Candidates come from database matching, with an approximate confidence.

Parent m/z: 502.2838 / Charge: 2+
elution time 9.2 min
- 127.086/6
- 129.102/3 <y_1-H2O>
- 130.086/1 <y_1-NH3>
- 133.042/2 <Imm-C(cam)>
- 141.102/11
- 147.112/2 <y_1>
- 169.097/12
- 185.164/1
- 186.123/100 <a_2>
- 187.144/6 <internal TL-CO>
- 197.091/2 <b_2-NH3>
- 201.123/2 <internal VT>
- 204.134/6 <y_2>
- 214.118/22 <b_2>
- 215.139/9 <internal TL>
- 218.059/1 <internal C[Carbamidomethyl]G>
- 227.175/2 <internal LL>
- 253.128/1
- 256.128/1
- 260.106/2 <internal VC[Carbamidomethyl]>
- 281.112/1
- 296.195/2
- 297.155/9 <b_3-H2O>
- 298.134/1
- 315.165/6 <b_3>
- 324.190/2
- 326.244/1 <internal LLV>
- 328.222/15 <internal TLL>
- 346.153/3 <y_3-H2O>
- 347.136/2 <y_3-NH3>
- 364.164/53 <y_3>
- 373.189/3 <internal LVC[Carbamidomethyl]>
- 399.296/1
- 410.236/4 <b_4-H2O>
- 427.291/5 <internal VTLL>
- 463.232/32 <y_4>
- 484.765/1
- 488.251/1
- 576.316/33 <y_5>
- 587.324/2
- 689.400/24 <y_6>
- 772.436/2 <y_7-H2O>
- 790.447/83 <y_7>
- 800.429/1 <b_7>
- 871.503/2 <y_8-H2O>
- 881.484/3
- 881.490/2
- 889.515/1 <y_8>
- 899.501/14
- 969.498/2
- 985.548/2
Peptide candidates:
- NVTLLVC[Carbamidomethyl]GK	99%
PTMs: carbamidomethylation on C7
Molecular formula: C43H78N12O13S
Theoretical neutral mass: 1002.5532 Da
Error: -0.2 ppm
Explained intensity: 87%
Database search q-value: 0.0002
Measured neutral mass: 1002.553 Da

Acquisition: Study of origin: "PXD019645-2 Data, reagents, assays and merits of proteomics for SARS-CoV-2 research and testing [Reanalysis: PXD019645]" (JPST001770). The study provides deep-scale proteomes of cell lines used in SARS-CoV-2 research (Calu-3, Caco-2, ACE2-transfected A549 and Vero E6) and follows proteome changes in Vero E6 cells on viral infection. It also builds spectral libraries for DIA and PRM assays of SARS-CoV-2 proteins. Enzyme: trypsin. Note that the instrument was Orbitrap Fusion Lumos.